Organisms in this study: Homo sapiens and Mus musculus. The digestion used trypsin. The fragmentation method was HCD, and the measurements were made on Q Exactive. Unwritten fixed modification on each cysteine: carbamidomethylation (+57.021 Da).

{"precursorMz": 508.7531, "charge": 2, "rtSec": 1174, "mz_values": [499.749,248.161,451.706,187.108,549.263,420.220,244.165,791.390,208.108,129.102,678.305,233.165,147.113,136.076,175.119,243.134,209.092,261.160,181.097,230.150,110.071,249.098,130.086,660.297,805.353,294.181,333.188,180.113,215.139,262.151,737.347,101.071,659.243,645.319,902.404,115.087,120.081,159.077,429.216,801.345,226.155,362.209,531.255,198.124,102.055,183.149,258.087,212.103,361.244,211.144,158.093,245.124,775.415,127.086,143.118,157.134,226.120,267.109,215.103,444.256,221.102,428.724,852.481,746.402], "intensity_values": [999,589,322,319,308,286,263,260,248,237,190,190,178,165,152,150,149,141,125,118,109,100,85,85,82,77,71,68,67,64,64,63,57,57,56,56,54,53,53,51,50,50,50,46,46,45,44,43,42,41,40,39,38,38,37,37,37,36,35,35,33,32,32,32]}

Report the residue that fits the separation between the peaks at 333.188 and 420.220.
The residue matching the gap of 87.032 is serine (S), residue mass 87.032.

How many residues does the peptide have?
It has 9 residues.

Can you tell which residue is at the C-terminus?
Arginine [R].

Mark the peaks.
y1 = 175.119, y2 = 262.151, y3 = 333.188, y4 = 420.220, y5 = 549.263, y6 = 678.305, y7 = 791.390, b2 = 226.120, y1-NH3 = 158.093, y2-NH3 = 245.124, y5-H2O = 531.255, y6-H2O = 660.297, b2-H2O = 208.108, b2-NH3 = 209.092, b7-H2O = 737.347, a1 = 101.071, a2 = 198.124, p-H2O²⁺ = 499.749, int(SA) = 159.077, int(PL-CO) = 183.149, int(PL) = 211.144, int(LE-CO) = 215.139, int(LE) = 243.134, imm. E = 102.055

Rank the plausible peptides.
QPLEESASR
Confidence: very strong, 99%

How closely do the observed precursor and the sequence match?
Computed m/z 508.7540, giving -1.8 ppm error.

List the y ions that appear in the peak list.
y1, y2, y3, y4, y5, y6 and y7.

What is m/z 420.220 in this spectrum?
That's y4 at m/z 420.220, in other words the last 4 residues (SASR), charge 1+.